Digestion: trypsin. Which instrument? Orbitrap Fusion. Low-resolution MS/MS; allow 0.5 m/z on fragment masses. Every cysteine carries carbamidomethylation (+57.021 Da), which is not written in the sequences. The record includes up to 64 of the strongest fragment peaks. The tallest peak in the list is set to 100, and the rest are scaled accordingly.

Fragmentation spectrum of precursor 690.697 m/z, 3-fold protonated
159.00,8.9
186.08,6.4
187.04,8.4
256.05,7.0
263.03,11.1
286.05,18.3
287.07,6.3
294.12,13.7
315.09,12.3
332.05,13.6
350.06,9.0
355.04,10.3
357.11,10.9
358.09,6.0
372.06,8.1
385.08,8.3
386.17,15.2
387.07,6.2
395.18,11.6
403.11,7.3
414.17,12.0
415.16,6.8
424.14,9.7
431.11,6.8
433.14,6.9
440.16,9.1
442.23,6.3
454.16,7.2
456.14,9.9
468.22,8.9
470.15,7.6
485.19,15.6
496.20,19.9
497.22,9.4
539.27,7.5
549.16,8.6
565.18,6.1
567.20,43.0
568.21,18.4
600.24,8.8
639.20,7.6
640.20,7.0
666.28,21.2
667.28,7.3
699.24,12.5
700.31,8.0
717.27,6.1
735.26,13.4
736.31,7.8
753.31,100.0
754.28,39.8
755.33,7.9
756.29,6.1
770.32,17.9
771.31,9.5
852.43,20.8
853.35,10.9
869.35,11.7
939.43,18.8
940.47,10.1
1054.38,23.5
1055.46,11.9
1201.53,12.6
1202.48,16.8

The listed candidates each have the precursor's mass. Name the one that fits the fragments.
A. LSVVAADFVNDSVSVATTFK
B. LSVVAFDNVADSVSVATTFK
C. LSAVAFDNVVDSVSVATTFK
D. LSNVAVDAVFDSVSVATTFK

Best fit: D

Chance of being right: 99%
Fragment annotation: y2 (294.12); y3 (395.18); y4 (496.20); y5 (567.20); y6 (666.28); y7 (753.31); y8 (852.43); y9 (939.43); y9 2+ (470.15); y10 (1054.38); y11 (1201.53); b3 (315.09); b4 (414.17); b5 (485.19); b7 (699.24); b8 (770.32); b9 (869.35); y5-H2O (549.16); b5-NH3 (468.22); y5 13C (568.21); y6 13C (667.28); y7 13C (754.28); b8 13C (771.31); y8 13C (853.35); y9 13C (940.47); y10 13C (1055.46)